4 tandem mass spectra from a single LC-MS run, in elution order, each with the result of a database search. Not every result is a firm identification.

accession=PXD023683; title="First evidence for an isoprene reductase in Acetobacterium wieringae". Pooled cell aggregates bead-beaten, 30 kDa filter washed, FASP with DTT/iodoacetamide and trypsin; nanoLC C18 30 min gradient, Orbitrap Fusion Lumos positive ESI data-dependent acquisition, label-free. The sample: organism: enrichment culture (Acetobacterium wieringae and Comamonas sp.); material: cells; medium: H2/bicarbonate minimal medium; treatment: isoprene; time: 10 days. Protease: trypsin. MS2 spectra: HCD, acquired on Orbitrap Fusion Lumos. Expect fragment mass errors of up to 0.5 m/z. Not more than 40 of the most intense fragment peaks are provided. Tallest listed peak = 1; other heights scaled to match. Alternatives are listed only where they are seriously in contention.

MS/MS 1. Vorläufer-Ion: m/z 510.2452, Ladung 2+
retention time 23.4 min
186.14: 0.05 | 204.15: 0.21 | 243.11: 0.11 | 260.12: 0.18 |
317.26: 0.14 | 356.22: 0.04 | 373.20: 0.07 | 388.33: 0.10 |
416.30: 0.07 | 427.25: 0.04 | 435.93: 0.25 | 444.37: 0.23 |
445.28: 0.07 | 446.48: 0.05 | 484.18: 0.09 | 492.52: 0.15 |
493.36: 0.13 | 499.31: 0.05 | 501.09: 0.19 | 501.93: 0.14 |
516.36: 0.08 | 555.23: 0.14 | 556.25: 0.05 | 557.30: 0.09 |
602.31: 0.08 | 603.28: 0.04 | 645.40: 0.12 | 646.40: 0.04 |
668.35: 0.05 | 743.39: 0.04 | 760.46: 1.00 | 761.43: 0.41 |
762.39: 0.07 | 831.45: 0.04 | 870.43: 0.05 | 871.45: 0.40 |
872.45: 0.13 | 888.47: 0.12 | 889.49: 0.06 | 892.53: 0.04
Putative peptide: (carb)-C(cam)LEEQGIK, probable, 85%
Precursor mass error: +0.5 ppm
Peak labels:
b1 204.15
b2 or y3 317.26
y4-18 427.25
b4-18 557.30
b6-17 743.39
b6 760.46
b6 M+1 761.43

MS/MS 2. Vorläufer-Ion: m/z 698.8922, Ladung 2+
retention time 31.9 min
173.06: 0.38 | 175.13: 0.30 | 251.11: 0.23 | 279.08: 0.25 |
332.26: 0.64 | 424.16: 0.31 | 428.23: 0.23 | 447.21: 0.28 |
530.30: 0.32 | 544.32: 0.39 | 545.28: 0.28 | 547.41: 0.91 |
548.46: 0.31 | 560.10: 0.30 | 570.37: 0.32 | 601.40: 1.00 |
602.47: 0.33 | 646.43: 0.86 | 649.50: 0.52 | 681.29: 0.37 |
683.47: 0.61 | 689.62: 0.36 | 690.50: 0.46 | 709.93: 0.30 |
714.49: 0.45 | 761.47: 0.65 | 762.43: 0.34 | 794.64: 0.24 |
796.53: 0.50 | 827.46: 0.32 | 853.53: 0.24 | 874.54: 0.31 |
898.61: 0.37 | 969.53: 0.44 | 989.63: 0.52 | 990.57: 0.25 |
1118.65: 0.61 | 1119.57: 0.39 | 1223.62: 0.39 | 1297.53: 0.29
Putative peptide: KGELAALIGPN(deam)GAGK, secure, 98%
Precursor mass error: -1.7 ppm
Peak labels:
y4 332.26
b4 428.23
y5 447.21
y6 544.32
b6 570.37
y7 601.40
y7 M+1 602.47
b7 683.47
prec-18^2 689.62
y8 714.49
b8 796.53
y9 827.46
b9 853.53
y10 898.61
y11 969.53

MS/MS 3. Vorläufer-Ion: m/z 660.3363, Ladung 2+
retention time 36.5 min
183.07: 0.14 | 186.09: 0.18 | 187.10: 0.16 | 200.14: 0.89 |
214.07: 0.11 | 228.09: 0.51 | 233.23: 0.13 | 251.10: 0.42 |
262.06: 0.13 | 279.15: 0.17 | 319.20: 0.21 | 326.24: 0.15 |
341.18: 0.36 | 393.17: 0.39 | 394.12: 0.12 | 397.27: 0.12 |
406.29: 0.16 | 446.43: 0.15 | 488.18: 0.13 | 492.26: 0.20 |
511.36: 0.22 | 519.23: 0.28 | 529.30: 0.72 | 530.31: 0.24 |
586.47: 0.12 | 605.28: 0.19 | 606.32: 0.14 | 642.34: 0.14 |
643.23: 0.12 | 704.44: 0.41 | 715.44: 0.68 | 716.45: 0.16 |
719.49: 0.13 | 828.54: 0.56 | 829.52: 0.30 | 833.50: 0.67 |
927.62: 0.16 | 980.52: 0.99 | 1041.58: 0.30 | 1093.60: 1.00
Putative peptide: MFNVLGEPIDGK, secure, 99%
Precursor mass error: -0.8 ppm
Peak labels:
y2-18 186.09
a2 251.10
b2 279.15
y3 319.20
b3 393.17
b3 M+1 394.12
b4 492.26
y5-18 511.36
y5 529.30
y5 M+1 530.31
b5 605.28
y7 715.44
y7 M+1 716.45
y8 828.54
y8 M+1 829.52
y9 927.62
y10 1041.58

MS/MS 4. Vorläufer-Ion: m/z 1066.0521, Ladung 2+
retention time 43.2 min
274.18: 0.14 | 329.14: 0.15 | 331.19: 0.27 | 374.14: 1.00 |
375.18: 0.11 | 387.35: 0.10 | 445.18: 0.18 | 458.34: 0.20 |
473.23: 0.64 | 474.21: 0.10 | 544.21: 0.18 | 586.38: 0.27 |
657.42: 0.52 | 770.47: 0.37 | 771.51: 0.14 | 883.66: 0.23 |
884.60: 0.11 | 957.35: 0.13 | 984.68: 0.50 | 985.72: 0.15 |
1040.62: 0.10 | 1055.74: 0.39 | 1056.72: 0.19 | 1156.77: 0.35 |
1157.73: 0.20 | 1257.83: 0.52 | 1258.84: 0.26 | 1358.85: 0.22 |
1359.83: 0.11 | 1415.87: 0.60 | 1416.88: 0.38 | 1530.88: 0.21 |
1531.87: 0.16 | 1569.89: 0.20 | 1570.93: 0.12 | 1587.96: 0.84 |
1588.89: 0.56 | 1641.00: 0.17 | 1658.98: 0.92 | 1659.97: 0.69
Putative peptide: (carb)-TNDVAGDGTTTATLLAQAIVR, favoured, 80%
Peak labels:
y2 274.18
b3 374.14
b3 M+1 375.18
y3 387.35
a4 445.18
y4 458.34
b4 473.23
b4 M+1 474.21
b5 544.21
y5 586.38
y6 657.42
y7 770.47
y7 M+1 771.51
y8 883.66
y8 M+1 884.60
b10-18 957.35
y9 984.68
y9 M+1 985.72
y10 1055.74
y10 M+1 1056.72
y11 1156.77
y11 M+1 1157.73
y12 1257.83
y12 M+1 1258.84
y13 1358.85
y13 M+1 1359.83
y14 1415.87
y14 M+1 1416.88
y15 1530.88
y15 M+1 1531.87
y16-18 1569.89
y16 1587.96
y16 M+1 1588.89
y17-18 1641.00
y17 1658.98
y17 M+1 1659.97